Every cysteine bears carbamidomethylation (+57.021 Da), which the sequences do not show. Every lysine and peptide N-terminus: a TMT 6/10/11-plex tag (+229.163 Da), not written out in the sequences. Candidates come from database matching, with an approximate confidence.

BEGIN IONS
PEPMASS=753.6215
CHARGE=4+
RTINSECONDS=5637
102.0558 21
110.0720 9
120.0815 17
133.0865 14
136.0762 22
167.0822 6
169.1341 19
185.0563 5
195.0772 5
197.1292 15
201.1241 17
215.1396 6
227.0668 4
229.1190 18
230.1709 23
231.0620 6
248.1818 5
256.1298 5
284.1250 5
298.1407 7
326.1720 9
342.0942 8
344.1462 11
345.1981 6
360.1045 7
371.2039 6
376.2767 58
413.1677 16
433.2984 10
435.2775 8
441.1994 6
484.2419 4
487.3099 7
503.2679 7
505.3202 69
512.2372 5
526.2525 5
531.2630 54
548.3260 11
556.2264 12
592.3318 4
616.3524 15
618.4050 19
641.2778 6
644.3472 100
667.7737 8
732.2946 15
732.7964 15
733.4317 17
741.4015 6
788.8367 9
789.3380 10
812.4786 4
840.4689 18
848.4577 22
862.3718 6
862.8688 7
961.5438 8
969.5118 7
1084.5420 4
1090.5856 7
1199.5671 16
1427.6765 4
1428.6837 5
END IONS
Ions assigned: 376.2767 -> y1, 505.3202 -> y2, 618.4050 -> y3, 733.4317 -> y4, 848.4577 -> y5, 961.5438 -> y6, 1090.5856 -> y7, 345.1981 -> b1, 531.2630 -> b3, 644.3472 -> b4, 741.4015 -> b5, 840.4689 -> b6, 969.5118 -> b7, 1084.5420 -> b8, 1199.5671 -> b9, 1427.6765 -> b11, 487.3099 -> y2-H2O, 503.2679 -> a3, 616.3524 -> a4, 812.4786 -> a6, 169.1341 -> internal-PV-CO, 197.1292 -> internal-PV, 201.1241 -> internal-VE-CO, 229.1190 -> internal-VE, 231.0620 -> internal-DD, 326.1720 -> internal-PVE, 342.0942 -> internal-EDD-H2O, 344.1462 -> internal-VED, 360.1045 -> internal-EDD, 441.1994 -> internal-PVED, 556.2264 -> internal-PVEDD, 102.0558 -> imm. E, 230.1709 -> intact tag, 1428.6837 -> b11 isotope
Possible peptides:
* DGELPVEDDIDLS[Phospho]DVELDDLEK, 99%
Mods: phosphorylation on S13
Formula: C120[13C]8H206N25[15N]2O53P
Theoretical neutral mass: 3010.4201 Da
Mass error: +12.2 ppm
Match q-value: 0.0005
Organism: Mus musculus
Neutral mass: 3010.457 Da

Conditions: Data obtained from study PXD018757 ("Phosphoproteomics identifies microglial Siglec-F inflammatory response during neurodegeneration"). The analysed material came from Mus musculus. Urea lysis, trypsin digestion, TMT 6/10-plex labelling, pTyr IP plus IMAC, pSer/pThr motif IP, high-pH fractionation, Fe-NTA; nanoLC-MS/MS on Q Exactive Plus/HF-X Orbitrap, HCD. Sample details: method: TMT labelled, phosphopeptide enrichment, LC-MS/MS. The enzyme used for digestion was trypsin. The technique used to fragment the peptides was HCD.